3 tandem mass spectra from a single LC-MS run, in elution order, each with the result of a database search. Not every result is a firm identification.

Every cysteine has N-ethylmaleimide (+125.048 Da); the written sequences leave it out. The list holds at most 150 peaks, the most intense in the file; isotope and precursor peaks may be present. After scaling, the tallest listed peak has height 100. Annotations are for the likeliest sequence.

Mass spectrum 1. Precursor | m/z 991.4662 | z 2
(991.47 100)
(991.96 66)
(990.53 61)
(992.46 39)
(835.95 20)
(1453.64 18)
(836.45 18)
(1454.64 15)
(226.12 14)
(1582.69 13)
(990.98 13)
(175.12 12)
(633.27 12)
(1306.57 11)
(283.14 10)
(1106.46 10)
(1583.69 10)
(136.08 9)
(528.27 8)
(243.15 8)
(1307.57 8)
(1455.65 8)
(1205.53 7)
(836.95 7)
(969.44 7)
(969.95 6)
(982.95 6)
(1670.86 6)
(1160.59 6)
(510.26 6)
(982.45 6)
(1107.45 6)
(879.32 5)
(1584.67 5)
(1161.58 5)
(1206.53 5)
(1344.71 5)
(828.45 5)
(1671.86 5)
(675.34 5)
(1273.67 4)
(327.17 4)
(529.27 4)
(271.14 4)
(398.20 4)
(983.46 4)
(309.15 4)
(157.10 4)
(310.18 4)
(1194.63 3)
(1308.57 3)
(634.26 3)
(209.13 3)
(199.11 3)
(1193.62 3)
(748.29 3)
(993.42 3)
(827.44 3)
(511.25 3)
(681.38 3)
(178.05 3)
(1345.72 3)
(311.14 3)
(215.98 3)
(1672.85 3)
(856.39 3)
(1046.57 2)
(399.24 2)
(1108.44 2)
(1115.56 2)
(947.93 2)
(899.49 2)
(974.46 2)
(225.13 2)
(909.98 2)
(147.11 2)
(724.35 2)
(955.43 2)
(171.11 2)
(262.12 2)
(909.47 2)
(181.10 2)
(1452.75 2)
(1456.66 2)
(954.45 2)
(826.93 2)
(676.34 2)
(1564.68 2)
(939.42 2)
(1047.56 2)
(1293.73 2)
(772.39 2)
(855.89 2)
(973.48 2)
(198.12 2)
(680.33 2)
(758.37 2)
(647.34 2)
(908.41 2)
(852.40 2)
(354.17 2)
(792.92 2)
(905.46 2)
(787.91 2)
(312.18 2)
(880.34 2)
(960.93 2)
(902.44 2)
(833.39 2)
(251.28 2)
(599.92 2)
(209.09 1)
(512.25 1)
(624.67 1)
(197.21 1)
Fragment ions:
b2+: 157.10
y1+: 175.12
a3+: 243.15
b3+: 271.14
b4+: 399.24
b5-H2O+: 510.26
b5-NH3+: 511.25
b5-NH3+ isotope: 512.25
b5+: 528.27
b5+ isotope: 529.27
y4+: 633.27
y4+ isotope: 634.26
b6+: 675.34
b6+ isotope: 676.34
y5+: 748.29
b7-H2O+: 758.37
y13++: 855.89
y13++ isotope: 856.39
y6+: 879.32
p-NH3++: 982.45
p-NH3++ isotope: 982.95
y8+: 1106.46
y9+: 1205.53
y9+ isotope: 1206.53
y10+: 1306.57
y10+ isotope: 1307.57
y10+ 2nd isotope: 1308.57
y11+: 1453.64
y11+ isotope: 1454.64
y11+ 2nd isotope: 1455.65
y11+ 3rd isotope: 1456.66
y12-H2O+: 1564.68
y12+: 1582.69
y12+ isotope: 1583.69
Candidates, best first:
1. GVNKEFTVNIMDTCER via the M+1 peak	0.99
Formula: C83H133N23O29S2 | Theoretical neutral mass: 1979.9081 Da | Explained intensity: 28% | Protein: DnaJ homolog subfamily A member 3, mitochondrial (Dnaja3, A6K4R9) | Position in protein: 223-238

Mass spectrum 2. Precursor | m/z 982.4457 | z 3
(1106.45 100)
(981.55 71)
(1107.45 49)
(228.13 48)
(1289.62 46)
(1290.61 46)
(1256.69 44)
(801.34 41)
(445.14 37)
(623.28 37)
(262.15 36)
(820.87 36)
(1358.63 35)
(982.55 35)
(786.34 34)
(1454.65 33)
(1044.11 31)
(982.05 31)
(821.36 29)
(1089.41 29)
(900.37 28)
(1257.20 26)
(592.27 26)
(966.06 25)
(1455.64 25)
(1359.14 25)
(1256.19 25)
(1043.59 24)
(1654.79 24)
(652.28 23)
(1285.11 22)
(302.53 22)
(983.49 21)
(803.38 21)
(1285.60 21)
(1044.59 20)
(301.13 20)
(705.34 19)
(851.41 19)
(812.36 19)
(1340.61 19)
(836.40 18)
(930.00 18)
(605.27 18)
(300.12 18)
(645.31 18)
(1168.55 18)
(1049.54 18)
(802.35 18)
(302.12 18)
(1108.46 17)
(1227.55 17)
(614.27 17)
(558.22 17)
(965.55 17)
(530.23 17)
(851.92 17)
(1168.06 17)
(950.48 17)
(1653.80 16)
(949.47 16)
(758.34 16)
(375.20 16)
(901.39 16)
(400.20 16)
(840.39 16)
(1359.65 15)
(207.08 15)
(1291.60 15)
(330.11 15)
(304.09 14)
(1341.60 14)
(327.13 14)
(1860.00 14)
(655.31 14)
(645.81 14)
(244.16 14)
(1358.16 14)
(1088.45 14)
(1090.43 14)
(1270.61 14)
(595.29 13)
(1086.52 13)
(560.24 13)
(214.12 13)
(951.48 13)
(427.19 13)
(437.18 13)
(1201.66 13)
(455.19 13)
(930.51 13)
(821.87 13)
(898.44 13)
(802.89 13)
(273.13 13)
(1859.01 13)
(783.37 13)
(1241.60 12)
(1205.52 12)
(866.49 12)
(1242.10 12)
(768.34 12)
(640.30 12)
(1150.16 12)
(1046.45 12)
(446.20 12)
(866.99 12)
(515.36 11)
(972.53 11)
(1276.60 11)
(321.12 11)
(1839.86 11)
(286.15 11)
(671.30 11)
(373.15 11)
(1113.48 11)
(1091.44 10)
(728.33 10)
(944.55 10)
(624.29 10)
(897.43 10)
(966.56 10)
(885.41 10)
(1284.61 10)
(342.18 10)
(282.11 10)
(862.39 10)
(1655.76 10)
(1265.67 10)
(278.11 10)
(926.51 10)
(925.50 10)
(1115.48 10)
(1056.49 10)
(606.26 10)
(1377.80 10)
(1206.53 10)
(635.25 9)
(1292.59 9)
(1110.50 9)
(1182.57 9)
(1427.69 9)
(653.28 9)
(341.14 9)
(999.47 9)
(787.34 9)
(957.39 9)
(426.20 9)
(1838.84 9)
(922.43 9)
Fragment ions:
y2+: 207.08
internal DPS-H2O: 282.11
internal DPS: 300.12
a2+: 302.12
y3-NH3+: 304.09
y3+: 321.12
b2+: 330.11
internal PEGG: 341.14
internal NIN: 342.18
internal NWV: 400.20
internal PSQN: 427.19
b3+: 445.14
internal PAYN: 446.20
internal PEGGGG: 455.19
a4+: 530.23
b4+: 558.22
b10-H2O++: 605.27
b10++: 614.27
y6-NH3+: 635.25
y6+: 652.28
y6+ isotope: 653.28
b6+: 801.34
b6+ isotope: 802.35
b13-NH3++: 812.36
b13++: 820.87
y12-H2O+: 1088.45
y12+: 1106.45
y12+ isotope: 1107.45
y12+ 2nd isotope: 1108.46
b9+: 1113.48
y13+: 1205.52
y13+ isotope: 1206.53
y24-H2O++: 1241.60
y24-H2O++ isotope: 1242.10
b11+: 1340.61
b12+: 1454.65
Candidates, best first:
1. TCDIKDPSQNINWVVPEGGGGPAYNGM via the M+1 peak	0.90
2. TCDIKDPSQNIN(deam)WVVPEGGGGPAYNGM	0.05
The extra dalton could be deamidation or an isotope peak.
Formula: C127H190N34O43S2 | Theoretical neutral mass: 2943.3167 Da | Explained intensity: 27% | Protein: Electron transfer flavoprotein-ubiquinone oxidoreductase, mitochondrial (Etfdh, Q6UPE1) | Position in protein: 590-616

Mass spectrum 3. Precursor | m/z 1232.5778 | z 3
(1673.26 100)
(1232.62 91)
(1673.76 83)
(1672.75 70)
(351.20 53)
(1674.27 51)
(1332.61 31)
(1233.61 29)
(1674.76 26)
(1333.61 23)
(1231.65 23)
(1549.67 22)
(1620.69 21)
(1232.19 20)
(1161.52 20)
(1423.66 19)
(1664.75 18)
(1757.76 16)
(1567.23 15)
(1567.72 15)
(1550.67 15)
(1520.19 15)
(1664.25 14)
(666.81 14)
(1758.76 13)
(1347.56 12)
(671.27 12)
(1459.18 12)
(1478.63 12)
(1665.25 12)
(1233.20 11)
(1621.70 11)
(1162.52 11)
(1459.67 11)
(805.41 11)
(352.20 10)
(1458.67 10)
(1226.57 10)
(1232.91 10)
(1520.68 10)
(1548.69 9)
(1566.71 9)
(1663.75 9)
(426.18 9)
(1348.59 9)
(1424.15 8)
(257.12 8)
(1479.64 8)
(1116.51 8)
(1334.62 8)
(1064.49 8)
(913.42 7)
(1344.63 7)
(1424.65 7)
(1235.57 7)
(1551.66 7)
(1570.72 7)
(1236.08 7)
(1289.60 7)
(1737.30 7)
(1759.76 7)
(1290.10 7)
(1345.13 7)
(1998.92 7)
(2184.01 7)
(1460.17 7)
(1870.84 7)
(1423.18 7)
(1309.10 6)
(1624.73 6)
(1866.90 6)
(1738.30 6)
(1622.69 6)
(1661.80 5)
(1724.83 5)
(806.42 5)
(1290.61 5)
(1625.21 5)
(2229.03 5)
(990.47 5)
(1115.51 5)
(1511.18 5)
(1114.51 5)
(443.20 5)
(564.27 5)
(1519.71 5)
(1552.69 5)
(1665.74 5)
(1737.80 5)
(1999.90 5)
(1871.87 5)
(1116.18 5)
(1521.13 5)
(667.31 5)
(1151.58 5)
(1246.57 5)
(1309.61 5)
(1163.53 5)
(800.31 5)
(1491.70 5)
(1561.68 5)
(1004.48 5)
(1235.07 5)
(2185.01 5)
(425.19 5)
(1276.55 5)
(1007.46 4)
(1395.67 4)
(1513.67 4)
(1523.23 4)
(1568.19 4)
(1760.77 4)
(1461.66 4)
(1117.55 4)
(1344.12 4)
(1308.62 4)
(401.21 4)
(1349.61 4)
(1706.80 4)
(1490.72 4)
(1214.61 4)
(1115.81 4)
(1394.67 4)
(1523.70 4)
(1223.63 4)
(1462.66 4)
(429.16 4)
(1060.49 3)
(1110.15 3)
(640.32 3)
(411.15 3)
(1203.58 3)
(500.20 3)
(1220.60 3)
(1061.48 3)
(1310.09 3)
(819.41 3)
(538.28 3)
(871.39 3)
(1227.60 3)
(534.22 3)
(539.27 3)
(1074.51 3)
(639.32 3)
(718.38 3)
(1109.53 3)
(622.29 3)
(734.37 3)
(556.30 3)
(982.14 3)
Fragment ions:
b2+: 257.12
b3-H2O+: 425.19
b3-NH3+: 426.18
b3+: 443.20
b4-H2O+: 538.28
b4-NH3+: 539.27
b4+: 556.30
b5-H2O+: 639.32
b5-NH3+: 640.32
y15++: 666.81
y15++ isotope: 667.31
y8+: 734.37
y9+: 805.41
y9+ isotope: 806.42
y11-NH3+: 990.47
y11+: 1007.46
y12+: 1064.49
b9+: 1117.55
y13-NH3+: 1161.52
y13-NH3+ isotope: 1162.52
y13-NH3+ 2nd isotope: 1163.53
y24++: 1203.58
p-NH3+++: 1226.57
b11+: 1289.60
b11+ isotope: 1290.61
y15+: 1332.61
y15+ isotope: 1333.61
y15+ 2nd isotope: 1334.62
b24++: 1344.63
b24++ isotope: 1345.13
y16+: 1461.66
y16+ isotope: 1462.66
y30-NH3++: 1511.18
y30++: 1519.71
y17+: 1548.69
y31-NH3++: 1561.68
b14-NH3+: 1570.72
y18+: 1661.80
Candidates, best first:
1. QQWITPFTN(deam)GDKIGCFALSEPGNGSDAGAASTTAR via the M+1 peak	0.65
2. QQWITPFTNGDKIGCFALSEPGNGSDAGAASTTAR via the M+2 peak	0.25
The extra dalton could be deamidation or an isotope peak.
Protein: Short-chain specific acyl-CoA dehydrogenase, mitochondrial (Acads, P15651) | Position in protein: 137-171

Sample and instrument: The sample under study is from Rattus norvegicus. Recorded for this sample: material: cardiac mitochondria; treatment: ex vivo ischemia-reperfusion; medium: hyperglycemic Krebs-Henseleit buffer. Proteolysis was carried out with trypsin. Mass spectrometer: Q Exactive HF.